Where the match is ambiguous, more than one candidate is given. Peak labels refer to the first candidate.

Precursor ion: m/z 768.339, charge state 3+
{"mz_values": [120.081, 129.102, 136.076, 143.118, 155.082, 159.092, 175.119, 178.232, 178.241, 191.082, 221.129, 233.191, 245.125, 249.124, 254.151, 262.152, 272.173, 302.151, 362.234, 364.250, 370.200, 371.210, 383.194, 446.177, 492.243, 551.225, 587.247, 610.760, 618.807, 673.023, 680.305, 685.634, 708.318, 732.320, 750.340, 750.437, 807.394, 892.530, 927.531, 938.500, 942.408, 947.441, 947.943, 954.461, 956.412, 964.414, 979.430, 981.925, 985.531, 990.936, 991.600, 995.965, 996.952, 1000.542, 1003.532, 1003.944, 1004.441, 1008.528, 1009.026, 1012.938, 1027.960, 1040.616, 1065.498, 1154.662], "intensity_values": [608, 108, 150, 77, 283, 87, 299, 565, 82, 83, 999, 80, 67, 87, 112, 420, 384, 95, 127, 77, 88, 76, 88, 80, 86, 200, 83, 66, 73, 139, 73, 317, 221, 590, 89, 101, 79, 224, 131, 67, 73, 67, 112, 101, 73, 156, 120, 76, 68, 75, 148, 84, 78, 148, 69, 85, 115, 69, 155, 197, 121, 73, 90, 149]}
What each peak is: y1 +R 175.119 | y2 +S 262.152 | y4 +TE 492.243 | y6 +SE 708.318 | y7 +V 807.394 | y8 +F 954.461 | y17++ 979.430 | y18+++ +P 685.634 | b2 +TF 249.124 | y2-NH3 245.125 | a2 221.129 | int. FPG 302.151 | immonium F 120.081
Best hit: TFPGFFSPMLGEFVSETESR with a calcium ion in place of two protons (+37.947 Da); the site is not settled
Estimated probability: 40%

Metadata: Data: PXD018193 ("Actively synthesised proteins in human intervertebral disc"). Origin (species): Homo sapiens. Disc explants cultured 7 days in hypoxia with Arg6/Lys4 SILAC medium; pulverised, GuHCl extraction, ethanol precipitation, TCEP/iodoacetamide, Trypsin/LysC digestion; nanoLC C18 50 cm, Orbitrap Fusion Lumos positive DDA HCD. Recorded for this sample: material: nucleus pulposus; treatment: ex vivo explant culture with heavy arginine and lysine in hypoxia (1% oxygen); time: 7 days; medium: arginine- and lysine-free alpha-MEM with 10% dialysed FBS, Arg6 and Lys4. The enzyme used for digestion was trypsin. The measurements used Orbitrap Fusion Lumos as the mass spectrometer and HCD for fragmentation.